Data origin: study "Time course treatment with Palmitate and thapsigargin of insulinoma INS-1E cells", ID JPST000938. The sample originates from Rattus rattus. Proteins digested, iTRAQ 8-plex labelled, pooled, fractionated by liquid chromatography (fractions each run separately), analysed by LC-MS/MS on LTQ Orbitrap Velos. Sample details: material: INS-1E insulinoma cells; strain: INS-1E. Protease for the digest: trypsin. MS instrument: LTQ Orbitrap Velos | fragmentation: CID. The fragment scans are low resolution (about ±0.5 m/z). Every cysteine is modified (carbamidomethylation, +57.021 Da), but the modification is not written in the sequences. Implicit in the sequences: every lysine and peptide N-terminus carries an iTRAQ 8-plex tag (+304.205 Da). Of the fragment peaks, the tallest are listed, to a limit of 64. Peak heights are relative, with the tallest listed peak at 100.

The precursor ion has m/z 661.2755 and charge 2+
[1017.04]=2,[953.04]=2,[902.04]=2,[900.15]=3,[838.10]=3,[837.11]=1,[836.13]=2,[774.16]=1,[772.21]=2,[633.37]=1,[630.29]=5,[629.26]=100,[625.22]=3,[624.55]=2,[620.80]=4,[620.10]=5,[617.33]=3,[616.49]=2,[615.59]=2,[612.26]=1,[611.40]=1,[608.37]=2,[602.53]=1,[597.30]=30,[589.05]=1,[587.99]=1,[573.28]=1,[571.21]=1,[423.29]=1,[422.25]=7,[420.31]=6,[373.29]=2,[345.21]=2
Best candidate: DM(ox)AM(ox)DSCR, 90%
PTMs: oxidation on M2 and oxidation on M4
Molecular formula: C42[13C]7H84N15[15N]O20S3
Mass error: -3.8 ppm
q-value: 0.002
Order taken from the database: M2-D5, S6-R8
Peaks accounted for:
420.31 → b1+
422.25 → y3+
423.29 → y3+ isotope
620.10 → b3-H2O+
900.15 → b5+